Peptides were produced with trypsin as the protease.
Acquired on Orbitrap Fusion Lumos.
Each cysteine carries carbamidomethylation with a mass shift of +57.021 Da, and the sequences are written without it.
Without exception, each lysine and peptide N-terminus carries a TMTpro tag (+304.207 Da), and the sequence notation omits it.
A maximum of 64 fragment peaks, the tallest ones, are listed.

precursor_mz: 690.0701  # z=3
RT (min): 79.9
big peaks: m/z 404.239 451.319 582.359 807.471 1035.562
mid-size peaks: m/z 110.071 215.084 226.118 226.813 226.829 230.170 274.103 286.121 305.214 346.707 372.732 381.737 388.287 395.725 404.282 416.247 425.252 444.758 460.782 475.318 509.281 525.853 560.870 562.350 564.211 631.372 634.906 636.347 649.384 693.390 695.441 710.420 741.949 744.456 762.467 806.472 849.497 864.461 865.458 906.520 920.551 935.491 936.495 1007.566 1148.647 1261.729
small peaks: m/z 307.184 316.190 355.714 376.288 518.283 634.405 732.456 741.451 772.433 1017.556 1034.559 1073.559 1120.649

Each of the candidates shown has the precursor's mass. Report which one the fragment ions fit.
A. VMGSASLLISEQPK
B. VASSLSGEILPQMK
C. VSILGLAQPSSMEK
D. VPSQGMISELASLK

Option B.

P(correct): 99%
Peak labels: 226.118 int(PQ), 274.103 int(SGE), 305.214 intact tag, 355.714 y3++, 376.288 a1, 395.725 y4-NH3++, 404.239 y4++, 404.282 b1, 451.319 y1, 460.782 y5++, 475.318 b2, 562.350 b3, 582.359 y2, 631.372 b4-H2O, 649.384 b4, 693.390 y3-NH3, 710.420 y3, 744.456 b5-H2O, 762.467 b5, 807.471 y4, 849.497 b6, 906.520 b7, 920.551 y5, 1007.566 a8, 1017.556 b8-H2O, 1035.562 b8, 1120.649 a9, 1148.647 b9, 1261.729 b10